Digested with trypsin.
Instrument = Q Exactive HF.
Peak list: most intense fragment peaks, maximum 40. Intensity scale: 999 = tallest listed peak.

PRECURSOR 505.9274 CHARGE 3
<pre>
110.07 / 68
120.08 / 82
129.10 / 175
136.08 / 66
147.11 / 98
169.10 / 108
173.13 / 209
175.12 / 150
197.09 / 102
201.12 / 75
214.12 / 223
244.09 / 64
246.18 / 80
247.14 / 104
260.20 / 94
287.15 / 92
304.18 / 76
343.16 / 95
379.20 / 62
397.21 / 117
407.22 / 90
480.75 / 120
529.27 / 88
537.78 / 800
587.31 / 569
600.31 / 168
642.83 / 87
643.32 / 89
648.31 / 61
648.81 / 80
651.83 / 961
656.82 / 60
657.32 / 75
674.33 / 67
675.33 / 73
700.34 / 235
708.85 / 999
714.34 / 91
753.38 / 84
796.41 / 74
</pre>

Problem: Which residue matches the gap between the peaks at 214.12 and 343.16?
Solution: The gap equals 129.04 and corresponds to glutamate (E), which has a residue mass of 129.04.

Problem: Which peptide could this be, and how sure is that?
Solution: VNEVNFGRPEQAR
Probability: 99%

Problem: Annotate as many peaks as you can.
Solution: 120.08 imm(F), 175.12 y(1), 197.09 b(2)-17, 214.12 b(2), 244.09 internal-NE, 343.16 b(3), 407.22 y(7)(2+), 480.75 y(8)(2+), 529.27 y(9)-17(2+), 537.78 y(9)(2+), 587.31 y(10)(2+), 600.31 y(5), 642.83 y(11)-18(2+), 643.32 y(11)-17(2+), 651.83 y(11)(2+), 700.34 y(12)-17(2+), 708.85 y(12)(2+), 796.41 y(7)-17

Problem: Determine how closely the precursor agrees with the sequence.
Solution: A theoretical m/z of 505.9269 puts the error at +0.9 ppm.

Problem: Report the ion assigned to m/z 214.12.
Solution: The peak at m/z 214.12 is assigned to b(2), which represents the first 2 residues (VN), charge 1+.